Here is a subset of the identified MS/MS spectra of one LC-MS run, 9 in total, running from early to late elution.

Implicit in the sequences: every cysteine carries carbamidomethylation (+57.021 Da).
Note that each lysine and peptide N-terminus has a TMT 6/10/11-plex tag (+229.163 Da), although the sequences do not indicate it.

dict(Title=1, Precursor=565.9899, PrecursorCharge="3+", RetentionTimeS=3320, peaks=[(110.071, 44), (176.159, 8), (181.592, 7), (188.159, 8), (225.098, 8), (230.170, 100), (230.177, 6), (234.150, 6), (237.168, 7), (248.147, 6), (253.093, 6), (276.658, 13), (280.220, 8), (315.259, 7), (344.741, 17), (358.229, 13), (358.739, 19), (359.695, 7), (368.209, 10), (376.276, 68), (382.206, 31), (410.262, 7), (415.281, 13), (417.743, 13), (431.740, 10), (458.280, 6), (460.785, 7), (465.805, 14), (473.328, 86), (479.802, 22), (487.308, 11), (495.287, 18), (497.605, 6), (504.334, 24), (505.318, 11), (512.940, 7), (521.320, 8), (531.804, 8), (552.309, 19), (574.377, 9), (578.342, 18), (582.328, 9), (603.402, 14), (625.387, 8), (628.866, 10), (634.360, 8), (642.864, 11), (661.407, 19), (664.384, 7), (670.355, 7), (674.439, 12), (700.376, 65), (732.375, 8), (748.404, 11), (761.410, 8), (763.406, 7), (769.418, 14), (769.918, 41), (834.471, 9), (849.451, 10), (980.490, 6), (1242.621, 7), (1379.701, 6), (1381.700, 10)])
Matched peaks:
* 376.276 = y1
* 505.318 = y2
* 634.360 = y3
* 748.404 = y4
* 849.451 = y5
* 980.490 = y6
* 358.739 = b2^2
* 531.804 = b5^2
* 487.308 = y2-H2O
* 230.170 = tag ion
Best hit: KEMTNEEK, fairly high, 90%
Theoretical neutral mass: 1694.9482 Da
Order taken from the database: K1-E2
Apparently also in the isolation window: QHGPNVCAVQK, 3+, precursor 565.98. Ions: b2 495.287, y2 504.334, b3 552.309, y3 603.402, y4 674.439, b5 763.406, y5 834.471

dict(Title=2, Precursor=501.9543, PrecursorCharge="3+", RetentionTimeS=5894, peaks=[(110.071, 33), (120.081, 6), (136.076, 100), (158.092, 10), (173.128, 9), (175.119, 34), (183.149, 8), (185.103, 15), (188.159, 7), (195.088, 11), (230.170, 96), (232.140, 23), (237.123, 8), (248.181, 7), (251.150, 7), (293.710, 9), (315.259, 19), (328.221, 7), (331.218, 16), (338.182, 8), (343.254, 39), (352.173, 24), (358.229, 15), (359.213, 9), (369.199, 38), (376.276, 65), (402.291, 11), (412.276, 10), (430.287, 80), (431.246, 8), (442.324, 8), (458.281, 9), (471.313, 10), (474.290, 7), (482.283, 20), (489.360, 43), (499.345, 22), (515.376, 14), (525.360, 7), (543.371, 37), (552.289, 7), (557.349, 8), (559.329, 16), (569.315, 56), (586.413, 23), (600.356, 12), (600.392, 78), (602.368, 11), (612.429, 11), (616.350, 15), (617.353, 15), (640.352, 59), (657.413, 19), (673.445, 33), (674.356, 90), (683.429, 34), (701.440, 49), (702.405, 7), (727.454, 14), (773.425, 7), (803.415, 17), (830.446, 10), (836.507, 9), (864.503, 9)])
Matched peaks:
* 175.119 = y1
* 232.140 = y2
* 369.199 = y3
* 185.103 = y3^2
* 482.283 = y4
* 569.315 = y5
* 640.352 = y6
* 803.415 = y7
* 343.254 = b1
* 430.287 = b2
* 543.371 = b3
* 600.392 = b4
* 701.440 = b5
* 864.503 = b6
* 158.092 = y1-NH3
* 352.173 = y3-NH3
* 552.289 = y5-NH3
* 412.276 = b2-H2O
* 525.360 = b3-H2O
* 683.429 = b5-H2O
* 315.259 = a1
* 402.291 = a2
* 515.376 = a3
* 673.445 = a5
* 836.507 = a6
* 195.088 = int(HG)
* 251.150 = int(LH)
* 338.182 = int(SLH)
* 110.071 = immonium H
* 136.076 = immonium Y
* 230.170 = tag ion
Best hit: LSLGTYASLHGR, high, 99%
Theoretical neutral mass: 1502.8408 Da
Order taken from the database: none

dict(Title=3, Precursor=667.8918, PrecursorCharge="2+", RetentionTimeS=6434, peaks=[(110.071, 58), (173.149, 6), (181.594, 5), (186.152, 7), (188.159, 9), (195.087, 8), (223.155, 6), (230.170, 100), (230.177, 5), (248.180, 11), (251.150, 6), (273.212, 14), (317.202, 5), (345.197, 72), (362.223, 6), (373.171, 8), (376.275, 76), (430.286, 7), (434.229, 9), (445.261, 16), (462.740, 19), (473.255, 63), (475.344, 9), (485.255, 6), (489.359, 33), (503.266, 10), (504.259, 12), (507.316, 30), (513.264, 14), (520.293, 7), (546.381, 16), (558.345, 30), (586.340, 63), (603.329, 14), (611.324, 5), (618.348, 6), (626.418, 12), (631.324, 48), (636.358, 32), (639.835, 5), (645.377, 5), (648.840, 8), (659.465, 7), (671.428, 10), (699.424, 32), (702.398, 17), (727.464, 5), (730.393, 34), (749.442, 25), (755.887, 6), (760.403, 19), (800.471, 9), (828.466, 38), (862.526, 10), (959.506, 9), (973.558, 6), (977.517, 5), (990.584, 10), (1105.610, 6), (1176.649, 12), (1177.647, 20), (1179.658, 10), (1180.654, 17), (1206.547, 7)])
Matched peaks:
* 376.275 = y1
* 507.316 = y2
* 636.358 = y3
* 749.442 = y4
* 862.526 = y5
* 990.584 = y6
* 345.197 = b1
* 473.255 = b2
* 586.340 = b3
* 699.424 = b4
* 828.466 = b5
* 959.506 = b6
* 618.348 = y3-H2O
* 973.558 = y6-NH3
* 317.202 = a1
* 445.261 = a2
* 558.345 = a3
* 671.428 = a4
* 800.471 = a5
* 230.170 = tag ion
Best hit: DQLIEMK, high, 99%
Theoretical neutral mass: 1333.7681 Da
Order taken from the database: none

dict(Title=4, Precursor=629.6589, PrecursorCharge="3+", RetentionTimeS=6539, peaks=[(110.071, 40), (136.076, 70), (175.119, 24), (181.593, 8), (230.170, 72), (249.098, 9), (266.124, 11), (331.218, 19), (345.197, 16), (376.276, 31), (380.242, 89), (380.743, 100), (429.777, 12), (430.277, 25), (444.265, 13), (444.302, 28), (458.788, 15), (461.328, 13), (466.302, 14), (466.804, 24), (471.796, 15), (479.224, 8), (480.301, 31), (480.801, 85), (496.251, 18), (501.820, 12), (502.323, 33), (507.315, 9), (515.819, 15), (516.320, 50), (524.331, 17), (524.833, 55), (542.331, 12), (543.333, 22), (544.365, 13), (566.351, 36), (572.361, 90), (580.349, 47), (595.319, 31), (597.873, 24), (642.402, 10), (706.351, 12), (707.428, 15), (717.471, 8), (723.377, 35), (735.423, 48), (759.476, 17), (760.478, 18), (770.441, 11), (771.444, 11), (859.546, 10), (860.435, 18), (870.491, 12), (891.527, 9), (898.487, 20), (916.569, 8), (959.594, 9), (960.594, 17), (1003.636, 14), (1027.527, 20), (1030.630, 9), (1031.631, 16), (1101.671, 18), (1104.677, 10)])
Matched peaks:
* 175.119 = y1
* 496.251 = y4
* 595.319 = y5
* 723.377 = y6
* 860.435 = y7
* 331.218 = b1
* 444.302 = b2
* 572.361 = b3
* 735.423 = b4
* 898.487 = b5
* 1027.527 = b6
* 479.224 = y4-NH3
* 706.351 = y6-NH3
* 544.365 = a3
* 707.428 = a4
* 870.491 = a5
* 110.071 = immonium H
* 136.076 = immonium Y
* 230.170 = tag ion
Best hit: TLQYYEHQVTGYR, high, 99%
Theoretical neutral mass: 1885.9526 Da
Order taken from the database: T10-Y12

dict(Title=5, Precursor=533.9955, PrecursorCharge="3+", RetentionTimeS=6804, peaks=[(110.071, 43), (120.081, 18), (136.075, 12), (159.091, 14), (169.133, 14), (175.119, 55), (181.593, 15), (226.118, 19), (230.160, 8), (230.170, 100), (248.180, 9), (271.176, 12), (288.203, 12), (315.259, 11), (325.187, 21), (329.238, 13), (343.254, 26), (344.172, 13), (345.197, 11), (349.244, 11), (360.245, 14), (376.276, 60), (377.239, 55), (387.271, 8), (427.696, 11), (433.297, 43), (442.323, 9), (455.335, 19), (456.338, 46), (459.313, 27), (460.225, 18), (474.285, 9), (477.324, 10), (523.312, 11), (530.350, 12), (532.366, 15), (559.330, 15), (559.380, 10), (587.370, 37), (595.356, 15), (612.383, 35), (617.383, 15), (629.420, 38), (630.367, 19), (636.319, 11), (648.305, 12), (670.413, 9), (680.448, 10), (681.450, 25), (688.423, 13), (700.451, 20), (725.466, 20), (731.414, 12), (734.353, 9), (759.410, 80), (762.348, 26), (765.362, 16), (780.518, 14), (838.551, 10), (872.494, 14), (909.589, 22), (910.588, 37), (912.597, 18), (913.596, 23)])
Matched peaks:
* 376.276 = y1
* 433.297 = y2
* 532.366 = y3
* 629.420 = y4
* 329.238 = b1
* 559.330 = b3
* 630.367 = b4
* 759.410 = b5
* 872.494 = b6
* 731.414 = a5
* 230.170 = tag ion
Best hit: VTEAEIVPVGK, high, 99%
Theoretical neutral mass: 1598.9649 Da
Order taken from the database: T2-E3
Apparently also in the isolation window: DDSTNHLLLWR, 3+, precursor 533.62. Ions: y1 175.119, b2 460.225, y3 474.285, y4 587.370, b4 648.305, y5 700.451, b5 762.348

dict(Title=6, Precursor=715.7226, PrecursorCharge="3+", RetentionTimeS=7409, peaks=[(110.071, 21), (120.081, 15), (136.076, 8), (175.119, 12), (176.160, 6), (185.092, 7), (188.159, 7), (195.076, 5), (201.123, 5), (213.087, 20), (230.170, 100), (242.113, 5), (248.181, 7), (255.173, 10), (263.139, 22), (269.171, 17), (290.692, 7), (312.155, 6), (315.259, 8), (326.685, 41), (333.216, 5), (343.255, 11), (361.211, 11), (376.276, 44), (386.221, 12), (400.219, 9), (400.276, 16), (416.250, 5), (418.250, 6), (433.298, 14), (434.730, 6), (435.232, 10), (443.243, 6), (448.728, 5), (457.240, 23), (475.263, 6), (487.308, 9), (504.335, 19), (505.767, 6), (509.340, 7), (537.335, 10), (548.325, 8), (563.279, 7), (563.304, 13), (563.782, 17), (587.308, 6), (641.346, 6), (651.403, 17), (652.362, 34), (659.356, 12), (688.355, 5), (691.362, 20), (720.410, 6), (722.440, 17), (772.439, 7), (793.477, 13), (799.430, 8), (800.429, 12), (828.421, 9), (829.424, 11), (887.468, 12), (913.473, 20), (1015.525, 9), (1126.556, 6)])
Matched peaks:
* 376.276 = y1
* 504.335 = y2
* 651.403 = y3
* 722.440 = y4
* 793.477 = y5
* 343.255 = b1
* 400.276 = b2
* 537.335 = b3
* 269.171 = b3^2
* 652.362 = b4
* 326.685 = b4^2
* 799.430 = b5
* 400.219 = b5^2
* 913.473 = b6
* 457.240 = b6^2
* 505.767 = b7^2
* 563.279 = b8^2
* 487.308 = y2-NH3
* 448.728 = b6-NH3^2
* 315.259 = a1
* 509.340 = a3
* 185.092 = int(PD-CO)
* 213.087 = int(PD)
* 312.155 = int(PDV)
* 110.071 = immonium H
* 120.081 = immonium F
* 230.170 = tag ion
Best hit: LGHDFNPDVQAAFQK, high, 99%
Theoretical neutral mass: 2144.1420 Da
Order taken from the database: V9-Q10

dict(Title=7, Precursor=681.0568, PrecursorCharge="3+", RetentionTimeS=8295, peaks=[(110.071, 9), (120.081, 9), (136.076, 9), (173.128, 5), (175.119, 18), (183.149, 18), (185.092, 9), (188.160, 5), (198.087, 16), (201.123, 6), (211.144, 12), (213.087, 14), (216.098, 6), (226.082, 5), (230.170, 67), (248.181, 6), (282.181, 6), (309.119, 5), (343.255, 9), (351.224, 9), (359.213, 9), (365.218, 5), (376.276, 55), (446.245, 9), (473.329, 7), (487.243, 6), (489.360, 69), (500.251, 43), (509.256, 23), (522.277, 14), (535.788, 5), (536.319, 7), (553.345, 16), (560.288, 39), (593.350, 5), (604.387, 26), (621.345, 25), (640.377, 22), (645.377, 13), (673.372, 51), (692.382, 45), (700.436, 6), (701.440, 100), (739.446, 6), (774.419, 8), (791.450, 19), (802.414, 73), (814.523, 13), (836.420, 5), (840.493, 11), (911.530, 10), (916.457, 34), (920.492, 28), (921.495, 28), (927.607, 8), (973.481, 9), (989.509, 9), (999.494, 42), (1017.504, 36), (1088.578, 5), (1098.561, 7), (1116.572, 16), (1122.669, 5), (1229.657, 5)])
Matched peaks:
* 175.119 = y1
* 553.345 = y5
* 640.377 = y6
* 739.446 = y7
* 840.493 = y8
* 911.530 = y9
* 359.213 = b1
* 522.277 = b2
* 621.345 = b3
* 692.382 = b4
* 791.450 = b5
* 920.492 = b6
* 536.319 = y5-NH3
* 593.350 = a3
* 136.076 = immonium Y
* 230.170 = tag ion
* 921.495 = b6 iso1
Best hit: EYVAVEPLATVSPPLAR, high, 99%
Theoretical neutral mass: 2040.1458 Da
Order taken from the database: P7-L8, P13-A16
Apparently also in the isolation window: SENLENTVIIPDIK, 3+, precursor 681.73. Ions: y1 376.276, b2 446.245, y2 489.360, b3 560.288, y3 604.387, b4 673.372, y4 701.440, b5 802.414, y5 814.523, b6 916.457, y6 927.607, b7 1017.504, b8 1116.572, b9 1229.657

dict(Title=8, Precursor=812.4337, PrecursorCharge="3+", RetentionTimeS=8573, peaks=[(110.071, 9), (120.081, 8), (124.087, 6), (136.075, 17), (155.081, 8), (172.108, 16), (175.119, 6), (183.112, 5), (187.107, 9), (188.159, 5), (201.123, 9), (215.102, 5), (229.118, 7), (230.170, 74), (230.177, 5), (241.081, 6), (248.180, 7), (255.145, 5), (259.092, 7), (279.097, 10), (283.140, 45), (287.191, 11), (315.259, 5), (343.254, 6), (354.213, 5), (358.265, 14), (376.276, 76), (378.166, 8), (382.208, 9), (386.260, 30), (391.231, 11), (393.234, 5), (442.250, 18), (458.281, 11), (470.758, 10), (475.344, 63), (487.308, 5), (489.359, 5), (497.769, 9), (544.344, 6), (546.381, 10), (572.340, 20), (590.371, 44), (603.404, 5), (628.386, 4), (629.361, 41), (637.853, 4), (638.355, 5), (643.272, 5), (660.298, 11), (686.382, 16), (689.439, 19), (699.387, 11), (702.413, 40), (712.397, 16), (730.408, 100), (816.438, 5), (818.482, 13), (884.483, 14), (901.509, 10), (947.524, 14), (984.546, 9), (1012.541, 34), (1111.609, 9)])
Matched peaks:
* 376.276 = y1
* 475.344 = y2
* 590.371 = y3
* 689.439 = y4
* 818.482 = y5
* 947.524 = y6
* 287.191 = b1
* 386.260 = b2
* 572.340 = b3
* 629.361 = b4
* 730.408 = b5
* 884.483 = b7
* 1012.541 = b8
* 1111.609 = b9
* 712.397 = b5-H2O
* 358.265 = a2
* 544.344 = a3
* 702.413 = a5
* 984.546 = a8
* 155.081 = int(PG)
* 187.107 = int(DV-CO)
* 201.123 = int(VE-CO)
* 215.102 = int(DV)
* 229.118 = int(VE)
* 241.081 = int(EE-H2O)
* 259.092 = int(EE)
* 279.097 = int(YD)
* 283.140 = int(PGQ)
* 378.166 = int(VYD)
* 382.208 = int(PGQV)
* 660.298 = int(PGQVYD)
* 136.075 = immonium Y
* 230.170 = tag ion
Best hit: GVWGTPGQVYDVEEVDVK, high, 99%
Theoretical neutral mass: 2434.2786 Da
Order taken from the database: P6-G7, Y10-V12

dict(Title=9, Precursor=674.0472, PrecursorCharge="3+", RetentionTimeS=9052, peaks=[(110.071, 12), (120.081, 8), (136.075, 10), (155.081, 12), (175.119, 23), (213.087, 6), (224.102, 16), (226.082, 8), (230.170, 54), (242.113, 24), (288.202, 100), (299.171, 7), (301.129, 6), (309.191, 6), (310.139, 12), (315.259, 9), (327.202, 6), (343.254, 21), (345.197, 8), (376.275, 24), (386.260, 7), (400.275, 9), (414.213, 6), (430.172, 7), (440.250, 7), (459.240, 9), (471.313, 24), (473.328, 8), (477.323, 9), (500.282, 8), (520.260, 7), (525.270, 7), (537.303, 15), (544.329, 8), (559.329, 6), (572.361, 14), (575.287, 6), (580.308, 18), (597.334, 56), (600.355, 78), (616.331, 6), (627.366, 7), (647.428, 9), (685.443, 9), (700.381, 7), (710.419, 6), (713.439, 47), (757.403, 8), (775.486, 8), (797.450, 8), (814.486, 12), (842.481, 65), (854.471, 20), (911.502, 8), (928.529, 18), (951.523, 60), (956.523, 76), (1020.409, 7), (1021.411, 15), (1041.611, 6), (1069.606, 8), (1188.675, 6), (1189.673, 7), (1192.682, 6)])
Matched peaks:
* 175.119 = y1
* 288.202 = y2
* 500.282 = y4
* 597.334 = y5
* 299.171 = y5^2
* 710.419 = y6
* 797.450 = y7
* 854.471 = y8
* 951.523 = y9
* 343.254 = b1
* 471.313 = b2
* 600.355 = b3
* 713.439 = b4
* 842.481 = b5
* 956.523 = b6
* 1069.606 = b7
* 580.308 = y5-NH3
* 315.259 = a1
* 572.361 = a3
* 685.443 = a4
* 814.486 = a5
* 928.529 = a6
* 1041.611 = a7
* 155.081 = int(PG)
* 213.087 = int(PD)
* 224.102 = int(PGS-H2O)
* 242.113 = int(PGS)
* 310.139 = int(PPD)
* 230.170 = tag ion
Best hit: IQELENLPGSLPPDLR, high, 99%
Theoretical neutral mass: 2019.1203 Da
Order taken from the database: P13-D14

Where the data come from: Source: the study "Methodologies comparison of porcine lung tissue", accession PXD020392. Sample organism: Sus scrofa domesticus. The study compares lung proteomes of control pigs and pigs that breathed hydrogen sulfide, using this as a test case for MS2, SPS-MS3 and real-time-search MS3 acquisition of TMT-labelled peptides. All conditions are pooled in one TMT 11-plex, so each run holds a mix of control and H2S samples and differs only in acquisition method. Conditions of this sample: material: lung tissue; tmt mix: control and hydrogen sulfide inhalation lung samples; fraction: fraction 4. Enzyme: trypsin. Instrument: Orbitrap Fusion Lumos; fragmentation: HCD.